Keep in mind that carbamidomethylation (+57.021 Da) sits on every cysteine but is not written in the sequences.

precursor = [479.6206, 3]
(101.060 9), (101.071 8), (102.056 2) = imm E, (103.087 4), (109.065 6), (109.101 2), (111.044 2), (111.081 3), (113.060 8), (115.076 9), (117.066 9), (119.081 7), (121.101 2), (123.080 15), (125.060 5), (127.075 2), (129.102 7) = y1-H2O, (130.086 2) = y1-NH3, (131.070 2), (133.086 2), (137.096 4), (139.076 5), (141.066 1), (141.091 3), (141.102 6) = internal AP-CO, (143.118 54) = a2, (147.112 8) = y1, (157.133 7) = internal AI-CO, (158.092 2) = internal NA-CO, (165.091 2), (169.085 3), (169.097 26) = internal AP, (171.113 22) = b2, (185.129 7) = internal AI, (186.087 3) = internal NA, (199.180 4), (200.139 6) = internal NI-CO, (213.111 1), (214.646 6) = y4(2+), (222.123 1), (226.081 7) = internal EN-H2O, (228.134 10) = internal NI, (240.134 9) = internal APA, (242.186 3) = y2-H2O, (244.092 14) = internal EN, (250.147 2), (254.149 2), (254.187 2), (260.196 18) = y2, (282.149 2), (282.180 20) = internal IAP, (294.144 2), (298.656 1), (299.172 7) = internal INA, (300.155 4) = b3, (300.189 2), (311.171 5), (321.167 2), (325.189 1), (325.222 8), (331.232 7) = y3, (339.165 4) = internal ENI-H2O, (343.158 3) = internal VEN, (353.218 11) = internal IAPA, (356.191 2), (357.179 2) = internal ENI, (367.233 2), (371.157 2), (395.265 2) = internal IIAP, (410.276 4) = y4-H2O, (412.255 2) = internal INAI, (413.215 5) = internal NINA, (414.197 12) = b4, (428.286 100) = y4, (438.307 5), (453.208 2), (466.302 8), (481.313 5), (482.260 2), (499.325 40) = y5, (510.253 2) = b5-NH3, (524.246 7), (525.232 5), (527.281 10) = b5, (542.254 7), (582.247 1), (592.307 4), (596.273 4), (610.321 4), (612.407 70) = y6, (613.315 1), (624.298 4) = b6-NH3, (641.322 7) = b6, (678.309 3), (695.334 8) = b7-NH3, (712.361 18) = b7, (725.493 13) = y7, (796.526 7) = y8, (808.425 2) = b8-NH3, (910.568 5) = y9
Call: AVENINAIIAPALK
Confidence: 99%
Mods: none; Chemical formula: C65H113N17O19; Precursor mass error: +0.1 ppm; Intensity explained: 74%; Bonds covered: 12 of 13; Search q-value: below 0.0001

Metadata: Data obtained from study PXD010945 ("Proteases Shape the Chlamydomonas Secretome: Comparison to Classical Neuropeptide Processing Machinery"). Derived from Chlamydomonas reinhardtii. Conditions of this sample: material: soluble secretome of mating gametes; extract: SDS-PAGE gel slice, tryptic digest. The digesting enzyme was trypsin. For these measurements the instrument was Orbitrap Fusion.